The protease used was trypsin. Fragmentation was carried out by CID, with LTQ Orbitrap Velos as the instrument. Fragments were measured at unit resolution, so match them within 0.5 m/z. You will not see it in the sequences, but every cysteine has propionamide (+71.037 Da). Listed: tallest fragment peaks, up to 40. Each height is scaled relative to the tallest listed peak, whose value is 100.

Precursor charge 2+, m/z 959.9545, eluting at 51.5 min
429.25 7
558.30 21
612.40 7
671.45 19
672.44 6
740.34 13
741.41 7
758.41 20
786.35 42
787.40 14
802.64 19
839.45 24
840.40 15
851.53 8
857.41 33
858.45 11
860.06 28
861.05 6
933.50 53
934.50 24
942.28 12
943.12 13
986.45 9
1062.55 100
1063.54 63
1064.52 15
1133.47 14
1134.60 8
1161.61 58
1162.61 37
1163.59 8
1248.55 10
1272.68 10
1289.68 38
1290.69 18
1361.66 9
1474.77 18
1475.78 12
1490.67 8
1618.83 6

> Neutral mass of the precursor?
1917.894 Da, i.e. (m/z − 1.00728) × 2.

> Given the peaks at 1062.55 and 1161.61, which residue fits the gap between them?
It works out to 99.06, which fits valine (V) (residue mass 99.07).

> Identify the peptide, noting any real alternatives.
SLDEGQQVEFDIEQGPK (prob. 0.99)

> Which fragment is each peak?
429.25 y4 | 558.30 y5 | 612.40 b6-H2O | 671.45 y6 | 672.44 y6 isotope | 740.34 b7-H2O | 758.41 b7 | 786.35 y7 | 787.40 y7 isotope | 802.64 y14++ | 839.45 b8-H2O | 857.41 b8 | 858.45 b8 isotope | 860.06 y15++ | 933.50 y8 | 934.50 y8 isotope | 986.45 b9 | 1062.55 y9 | 1063.54 y9 isotope | 1133.47 b10 | 1134.60 b10 isotope | 1161.61 y10 | 1162.61 y10 isotope | 1248.55 b11 | 1272.68 y11-NH3 | 1289.68 y11 | 1290.69 y11 isotope | 1361.66 b12 | 1474.77 y13 | 1475.78 y13 isotope | 1490.67 b13 | 1618.83 b14

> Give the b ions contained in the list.
b7, b8, b9, b10, b11, b12, b13 and b14.